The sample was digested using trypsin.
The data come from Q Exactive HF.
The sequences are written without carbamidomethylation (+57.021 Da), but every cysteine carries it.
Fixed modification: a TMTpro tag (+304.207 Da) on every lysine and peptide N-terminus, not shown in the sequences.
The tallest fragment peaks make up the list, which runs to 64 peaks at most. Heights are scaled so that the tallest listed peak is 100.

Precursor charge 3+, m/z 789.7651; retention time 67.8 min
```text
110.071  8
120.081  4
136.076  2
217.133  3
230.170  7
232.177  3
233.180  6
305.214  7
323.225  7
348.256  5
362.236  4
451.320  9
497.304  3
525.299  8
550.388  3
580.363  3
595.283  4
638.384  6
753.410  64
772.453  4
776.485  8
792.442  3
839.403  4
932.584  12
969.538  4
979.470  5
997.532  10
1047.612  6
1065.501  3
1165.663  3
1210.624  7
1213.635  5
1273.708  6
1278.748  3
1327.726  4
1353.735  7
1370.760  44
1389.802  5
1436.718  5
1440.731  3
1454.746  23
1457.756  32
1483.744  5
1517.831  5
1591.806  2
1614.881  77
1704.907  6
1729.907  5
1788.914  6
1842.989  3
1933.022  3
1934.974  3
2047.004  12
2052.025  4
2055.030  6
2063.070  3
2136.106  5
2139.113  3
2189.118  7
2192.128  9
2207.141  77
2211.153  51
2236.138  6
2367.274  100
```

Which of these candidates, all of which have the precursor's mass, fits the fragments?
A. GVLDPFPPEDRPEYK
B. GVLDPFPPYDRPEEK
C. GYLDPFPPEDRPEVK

(C)
The matched b and y ions number 2 for A, 3 for B and 17 for C.

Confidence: 0.99
Annotated peaks: y1 (451.320), y2 (550.388), y4 (776.485), y5 (932.584), y6 (1047.612), y8 (1273.708), y9 (1370.760), y10 (1517.831), y11 (1614.881), y12 (1729.907), y13 (1842.989), b1 (362.236), b2 (525.299), b3 (638.384), b4 (753.410), b6 (997.532), b11 (1591.806), y9-NH3 (1353.735), a2 (497.304), a6 (969.538), p (2367.274), internal PPEDR (595.283), F immonium (120.081), Y immonium (136.076), whole tag (305.214)